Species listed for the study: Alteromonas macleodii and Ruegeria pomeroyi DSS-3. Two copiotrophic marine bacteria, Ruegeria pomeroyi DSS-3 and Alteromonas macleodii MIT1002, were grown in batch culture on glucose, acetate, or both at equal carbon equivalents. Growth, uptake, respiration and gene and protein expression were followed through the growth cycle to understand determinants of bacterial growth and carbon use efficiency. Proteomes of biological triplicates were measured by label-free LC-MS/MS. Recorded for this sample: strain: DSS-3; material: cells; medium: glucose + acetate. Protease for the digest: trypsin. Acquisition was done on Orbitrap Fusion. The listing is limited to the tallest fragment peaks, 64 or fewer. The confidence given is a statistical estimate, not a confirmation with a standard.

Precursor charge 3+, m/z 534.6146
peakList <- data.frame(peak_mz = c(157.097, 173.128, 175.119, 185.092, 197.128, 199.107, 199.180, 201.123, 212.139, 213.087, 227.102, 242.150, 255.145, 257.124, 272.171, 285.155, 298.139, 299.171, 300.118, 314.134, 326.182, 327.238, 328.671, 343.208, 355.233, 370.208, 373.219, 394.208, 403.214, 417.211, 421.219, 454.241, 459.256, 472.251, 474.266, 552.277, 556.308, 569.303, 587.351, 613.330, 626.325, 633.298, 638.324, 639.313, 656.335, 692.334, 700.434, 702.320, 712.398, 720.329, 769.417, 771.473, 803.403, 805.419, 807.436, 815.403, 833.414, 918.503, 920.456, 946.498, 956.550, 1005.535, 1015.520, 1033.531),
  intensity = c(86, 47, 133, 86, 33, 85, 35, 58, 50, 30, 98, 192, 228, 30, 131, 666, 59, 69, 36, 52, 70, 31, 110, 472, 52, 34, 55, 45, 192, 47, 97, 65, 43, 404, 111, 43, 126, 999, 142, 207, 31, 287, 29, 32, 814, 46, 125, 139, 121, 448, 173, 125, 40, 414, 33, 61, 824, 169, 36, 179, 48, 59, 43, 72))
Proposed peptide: YTRPDSLISPEAPR
Estimated probability: 99%
Also possible: none found
Error: +0.7 ppm; Organism: Ruegeria pomeroyi
What each peak is:
m/z 157.10: int SP-CO
m/z 173.13: int SL-CO
m/z 175.12: y1
m/z 185.09: int SP
m/z 199.11: int PE-CO
m/z 201.12: int SL
m/z 213.09: int PD
m/z 227.10: int PE
m/z 255.15: y2-NH3
m/z 272.17: y2
m/z 285.16: y5++
m/z 298.14: int PEA
m/z 300.12: int PDS
m/z 314.13: int SPE
m/z 326.18: y3-NH3
m/z 328.67: y6++
m/z 343.21: y3
m/z 417.21: b7++
m/z 421.22: b3
m/z 454.24: y4-H2O
m/z 472.25: y4
m/z 552.28: y5-NH3
m/z 569.30: y5
m/z 633.30: b5
m/z 638.32: y6-H2O
m/z 639.31: y6-NH3
m/z 656.34: y6
m/z 692.33: a6
m/z 702.32: b6-H2O
m/z 720.33: b6
m/z 769.42: y7
m/z 805.42: a7
m/z 815.40: b7-H2O
m/z 833.41: b7
m/z 918.50: a8
m/z 946.50: b8
m/z 1005.54: a9
m/z 1015.52: b9-H2O
m/z 1033.53: b9
Likely co-fragmented peptide: GALLVGPPGTGK/2 at m/z 533.82, with b3 242.15, b4 355.23, y5 459.26, y6 556.31, y7 613.33, y8 712.40